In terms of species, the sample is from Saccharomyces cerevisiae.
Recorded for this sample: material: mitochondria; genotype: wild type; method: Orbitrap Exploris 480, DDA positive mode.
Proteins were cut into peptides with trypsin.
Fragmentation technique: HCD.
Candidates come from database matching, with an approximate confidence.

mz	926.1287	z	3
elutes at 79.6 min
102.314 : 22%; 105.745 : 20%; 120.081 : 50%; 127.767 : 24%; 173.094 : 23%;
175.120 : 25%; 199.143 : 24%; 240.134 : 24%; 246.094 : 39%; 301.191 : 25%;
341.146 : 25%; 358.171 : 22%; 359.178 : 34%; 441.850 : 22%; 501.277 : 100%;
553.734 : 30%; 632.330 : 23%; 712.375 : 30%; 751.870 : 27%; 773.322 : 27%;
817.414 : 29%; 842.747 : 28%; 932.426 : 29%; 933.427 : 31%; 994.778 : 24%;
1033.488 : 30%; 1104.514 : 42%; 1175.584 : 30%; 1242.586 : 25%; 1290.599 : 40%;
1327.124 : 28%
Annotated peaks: 173.09 int AT | 175.12 y1+ | 246.09 b2+ | 359.18 b3+ | 501.28 y4+ | 632.33 y5+ | 817.41 y7+ | 932.43 y8+ | 933.43 y8+ isotope | 1033.49 y9+ | 1104.51 y10+ | 1290.60 b13+
Proposed peptides:
1. NMITGAAQM(ox)DGAIIVVAATDGQMPQTR 90%
Chemical formula: C114H194N34O40S3 | Matched intensity: 47% | Protein: Elongation factor Tu, mitochondrial (TUF1, P02992) | Protein positions: 127-153 | Taxon: Saccharomyces cerevisiae | Measured neutral mass: 2775.364 Da